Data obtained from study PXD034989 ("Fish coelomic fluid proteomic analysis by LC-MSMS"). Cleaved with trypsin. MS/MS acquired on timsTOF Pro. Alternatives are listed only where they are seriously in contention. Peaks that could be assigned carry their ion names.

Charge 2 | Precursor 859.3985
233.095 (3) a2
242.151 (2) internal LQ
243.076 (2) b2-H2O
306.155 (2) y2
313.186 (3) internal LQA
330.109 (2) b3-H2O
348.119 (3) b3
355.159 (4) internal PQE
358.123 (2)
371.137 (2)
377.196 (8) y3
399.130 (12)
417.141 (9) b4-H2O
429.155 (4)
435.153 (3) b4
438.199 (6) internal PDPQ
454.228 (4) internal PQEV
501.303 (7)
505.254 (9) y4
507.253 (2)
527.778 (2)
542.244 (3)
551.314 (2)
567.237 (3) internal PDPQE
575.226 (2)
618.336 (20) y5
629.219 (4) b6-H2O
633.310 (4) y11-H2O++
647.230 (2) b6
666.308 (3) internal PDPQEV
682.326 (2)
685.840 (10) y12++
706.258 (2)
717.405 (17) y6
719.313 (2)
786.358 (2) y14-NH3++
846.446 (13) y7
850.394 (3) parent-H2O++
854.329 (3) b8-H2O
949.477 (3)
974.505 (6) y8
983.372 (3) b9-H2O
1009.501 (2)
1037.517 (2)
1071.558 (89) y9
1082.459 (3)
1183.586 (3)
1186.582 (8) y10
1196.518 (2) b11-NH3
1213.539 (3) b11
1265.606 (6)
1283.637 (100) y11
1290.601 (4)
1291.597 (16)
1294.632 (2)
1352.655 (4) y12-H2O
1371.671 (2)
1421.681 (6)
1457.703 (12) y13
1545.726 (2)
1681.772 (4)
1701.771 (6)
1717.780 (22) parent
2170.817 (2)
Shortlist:
#1 EMSSPDPQEVLQAMR	0.99
Modifications: none | Calculated monoisotopic mass: 1716.7811 Da | Intensity explained: 78% | Cleavages seen: 12 of 14 | Residues whose order the peaks leave open: E1-M2, M14-R15